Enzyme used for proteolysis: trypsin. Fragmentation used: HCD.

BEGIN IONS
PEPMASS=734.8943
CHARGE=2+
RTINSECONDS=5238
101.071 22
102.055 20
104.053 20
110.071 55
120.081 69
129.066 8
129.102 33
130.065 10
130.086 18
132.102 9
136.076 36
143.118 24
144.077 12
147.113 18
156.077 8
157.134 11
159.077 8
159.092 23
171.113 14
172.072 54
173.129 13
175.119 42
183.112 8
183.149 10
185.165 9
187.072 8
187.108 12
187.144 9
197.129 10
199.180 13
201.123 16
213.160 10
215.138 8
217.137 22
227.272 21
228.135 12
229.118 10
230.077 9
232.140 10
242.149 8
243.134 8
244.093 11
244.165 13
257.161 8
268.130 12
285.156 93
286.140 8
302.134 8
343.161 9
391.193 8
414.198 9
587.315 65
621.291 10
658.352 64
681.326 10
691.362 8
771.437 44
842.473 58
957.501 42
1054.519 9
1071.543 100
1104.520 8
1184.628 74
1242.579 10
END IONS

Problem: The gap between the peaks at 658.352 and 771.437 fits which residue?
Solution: The step is 113.085; leucine or isoleucine (L/I) has residue mass 113.084 and matches it.

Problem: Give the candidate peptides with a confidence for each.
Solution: NGLLNDALAPVSER, very strong

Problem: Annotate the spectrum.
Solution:
- y10, 1071.543
- b3, 285.156
- y11, 1184.628
- y5, 587.315
- y6, 658.352
- y8, 842.473
- b2, 172.072
- y7, 771.437
- y9, 957.501
- y1, 175.119
- internal-GL-CO, 143.118
- imm. E, 102.055
- internal-GL, 171.113
- internal-LN, 228.135
- a2, 144.077
- b3-NH3, 268.130
- internal-VS, 187.108
- b7-NH3, 681.326
- internal-PV, 197.129
- internal-LND, 343.161
- y10-NH3, 1054.519
- internal-LNDA, 414.198
- internal-ND, 230.077
- internal-DA-CO, 159.077
- y3, 391.193
- a3, 257.161
- internal-DA, 187.072

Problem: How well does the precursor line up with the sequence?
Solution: That is an error of +4.0 ppm, since the calculated m/z is 734.8914.

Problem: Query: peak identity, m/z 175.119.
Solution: mz=175.119; ion=y1; description=the last residue (R), charge 1+

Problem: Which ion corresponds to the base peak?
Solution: The ion y10 accounts for m/z 1071.543: the last 10 residues (NDALAPVSER), charge 1+.